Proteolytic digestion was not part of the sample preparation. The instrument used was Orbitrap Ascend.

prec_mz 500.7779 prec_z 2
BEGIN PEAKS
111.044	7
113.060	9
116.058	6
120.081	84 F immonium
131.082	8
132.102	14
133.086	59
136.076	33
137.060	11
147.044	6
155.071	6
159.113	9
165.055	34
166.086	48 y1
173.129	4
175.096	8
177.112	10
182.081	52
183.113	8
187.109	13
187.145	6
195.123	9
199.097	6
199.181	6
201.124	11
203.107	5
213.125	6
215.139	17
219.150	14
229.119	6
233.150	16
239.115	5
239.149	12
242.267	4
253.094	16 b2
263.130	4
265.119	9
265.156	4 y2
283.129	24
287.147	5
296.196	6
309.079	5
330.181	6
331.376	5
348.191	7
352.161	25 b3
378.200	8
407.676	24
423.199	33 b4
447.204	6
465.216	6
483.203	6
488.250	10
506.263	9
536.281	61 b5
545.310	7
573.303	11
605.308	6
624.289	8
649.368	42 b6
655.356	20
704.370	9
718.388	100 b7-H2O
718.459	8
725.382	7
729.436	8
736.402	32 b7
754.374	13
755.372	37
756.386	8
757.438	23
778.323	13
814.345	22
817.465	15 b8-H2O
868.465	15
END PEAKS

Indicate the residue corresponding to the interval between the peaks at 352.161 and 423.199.
The gap equals 71.038 and corresponds to alanine (A), which has a residue mass of 71.037.

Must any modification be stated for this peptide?
Modifications to report: none.

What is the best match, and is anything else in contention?
DHVALLSVF [high]

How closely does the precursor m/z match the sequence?
Calculated m/z 500.7767 implies an error of +2.3 ppm.